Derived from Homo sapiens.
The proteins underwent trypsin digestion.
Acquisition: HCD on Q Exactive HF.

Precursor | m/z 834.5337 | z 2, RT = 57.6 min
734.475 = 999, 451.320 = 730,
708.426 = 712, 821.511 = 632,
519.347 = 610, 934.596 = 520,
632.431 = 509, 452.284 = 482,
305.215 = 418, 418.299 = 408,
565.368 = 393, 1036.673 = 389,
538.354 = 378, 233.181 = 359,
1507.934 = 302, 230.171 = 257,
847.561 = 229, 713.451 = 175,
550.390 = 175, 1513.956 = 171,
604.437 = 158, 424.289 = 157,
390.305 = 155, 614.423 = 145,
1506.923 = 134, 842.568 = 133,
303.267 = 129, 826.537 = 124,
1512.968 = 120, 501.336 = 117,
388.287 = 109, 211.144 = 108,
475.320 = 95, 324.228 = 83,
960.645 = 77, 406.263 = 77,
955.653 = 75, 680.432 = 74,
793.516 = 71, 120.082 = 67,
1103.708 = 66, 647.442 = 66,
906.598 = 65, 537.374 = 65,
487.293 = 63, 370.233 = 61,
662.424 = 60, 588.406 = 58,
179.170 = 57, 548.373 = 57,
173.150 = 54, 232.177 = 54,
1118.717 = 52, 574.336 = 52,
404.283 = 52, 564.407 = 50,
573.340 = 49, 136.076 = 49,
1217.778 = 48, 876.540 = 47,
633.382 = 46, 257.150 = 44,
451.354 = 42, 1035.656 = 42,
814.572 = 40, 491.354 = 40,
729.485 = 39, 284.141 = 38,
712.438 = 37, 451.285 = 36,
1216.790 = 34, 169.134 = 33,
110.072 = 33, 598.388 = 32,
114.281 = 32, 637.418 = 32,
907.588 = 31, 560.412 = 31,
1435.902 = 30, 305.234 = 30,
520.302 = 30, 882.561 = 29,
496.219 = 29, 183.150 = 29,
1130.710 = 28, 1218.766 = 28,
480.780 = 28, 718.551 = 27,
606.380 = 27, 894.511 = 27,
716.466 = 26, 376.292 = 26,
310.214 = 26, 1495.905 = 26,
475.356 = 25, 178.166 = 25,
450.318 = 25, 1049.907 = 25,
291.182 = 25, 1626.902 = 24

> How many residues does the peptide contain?
Residue count: 9.

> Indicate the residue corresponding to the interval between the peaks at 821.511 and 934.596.
With a residue mass of 113.084, leucine or isoleucine (L/I) matches the gap of 113.085.

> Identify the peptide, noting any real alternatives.
* [TMTpro]-FLE[Methyl]LLPVSK[TMTpro] | 90%

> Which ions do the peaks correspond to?
y1 451.32
y2 538.35
y3 637.42
y4 734.48
y5 847.56
y6 960.65
y7 1103.71
y8 1216.79
b1 452.28
b2 565.37
b3 708.43
b4 821.51
b5 934.60
b7 1130.71
y4-H2O 716.47
a2 537.37
a3 680.43
a4 793.52
a5 906.60
LP-CO internal 183.15
LP internal 211.14
LE[Methyl] internal 257.15
LPV internal 310.21
LLP internal 324.23
LE[Methyl]L internal 370.23
imm. F 120.08
tag ion 305.22

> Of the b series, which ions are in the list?
b1, b2, b3, b4, b5 and b7.

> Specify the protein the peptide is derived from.
Mediator of RNA polymerase II transcription subunit 23 (MED23, Q9ULK4), residues 974 to 982.

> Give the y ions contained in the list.
y1, y2, y3, y4, y5, y6, y7 and y8.

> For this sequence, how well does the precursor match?
The m/z should be 834.5332 in theory, so the error is +0.6 ppm.